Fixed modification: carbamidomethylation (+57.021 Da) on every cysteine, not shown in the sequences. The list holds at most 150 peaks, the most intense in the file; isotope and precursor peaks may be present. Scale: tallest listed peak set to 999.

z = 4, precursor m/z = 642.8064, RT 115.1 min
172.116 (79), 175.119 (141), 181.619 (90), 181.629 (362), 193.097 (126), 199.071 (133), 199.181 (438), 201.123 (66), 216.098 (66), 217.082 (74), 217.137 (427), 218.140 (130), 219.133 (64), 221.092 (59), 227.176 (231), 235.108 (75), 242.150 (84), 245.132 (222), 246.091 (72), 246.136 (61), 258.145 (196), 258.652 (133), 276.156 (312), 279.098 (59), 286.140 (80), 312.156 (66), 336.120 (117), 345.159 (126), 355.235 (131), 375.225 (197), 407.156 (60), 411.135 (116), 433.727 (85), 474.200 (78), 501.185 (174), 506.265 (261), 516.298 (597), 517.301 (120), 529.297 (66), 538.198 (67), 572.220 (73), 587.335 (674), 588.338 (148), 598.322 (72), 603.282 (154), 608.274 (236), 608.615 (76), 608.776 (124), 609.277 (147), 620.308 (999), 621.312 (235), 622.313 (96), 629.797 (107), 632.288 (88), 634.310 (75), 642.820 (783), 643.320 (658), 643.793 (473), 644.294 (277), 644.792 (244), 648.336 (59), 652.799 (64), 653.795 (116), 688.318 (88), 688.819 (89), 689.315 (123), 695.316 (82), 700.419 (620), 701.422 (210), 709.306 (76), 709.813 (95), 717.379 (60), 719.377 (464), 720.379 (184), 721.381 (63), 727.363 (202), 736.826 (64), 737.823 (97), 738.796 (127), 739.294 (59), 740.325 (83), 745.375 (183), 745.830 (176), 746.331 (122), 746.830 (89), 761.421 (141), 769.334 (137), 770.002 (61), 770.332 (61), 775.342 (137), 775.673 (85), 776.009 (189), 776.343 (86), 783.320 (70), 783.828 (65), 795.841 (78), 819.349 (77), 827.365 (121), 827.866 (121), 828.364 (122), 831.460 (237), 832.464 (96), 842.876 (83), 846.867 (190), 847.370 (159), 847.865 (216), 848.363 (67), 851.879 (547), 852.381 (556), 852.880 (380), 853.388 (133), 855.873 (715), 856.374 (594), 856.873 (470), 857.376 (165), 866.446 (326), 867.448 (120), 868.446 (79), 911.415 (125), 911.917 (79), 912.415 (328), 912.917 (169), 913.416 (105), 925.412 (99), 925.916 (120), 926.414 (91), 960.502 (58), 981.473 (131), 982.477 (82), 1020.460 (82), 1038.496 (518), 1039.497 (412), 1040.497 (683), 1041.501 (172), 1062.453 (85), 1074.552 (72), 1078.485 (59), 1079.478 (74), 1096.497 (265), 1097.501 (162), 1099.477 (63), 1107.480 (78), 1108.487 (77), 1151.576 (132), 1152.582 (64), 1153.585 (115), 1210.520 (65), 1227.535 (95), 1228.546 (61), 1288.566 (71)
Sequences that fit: unknown
Precursor neutral mass: 2567.196 Da

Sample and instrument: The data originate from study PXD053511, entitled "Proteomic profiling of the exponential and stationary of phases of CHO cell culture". The sample derives from Cricetulus griseus. The sample: strain: CHO-K1GS (non-antibody producing); material: cell pellet; medium: CD FortiCHO with 4 mM L-glutamine; treatment: cycloheximide before harvest; dose: 100 µg/ml for 5 min; time: 96 h (exponential phase). Protease for the digest: trypsin. Peptides were fragmented with HCD and the spectra were recorded on Orbitrap Eclipse.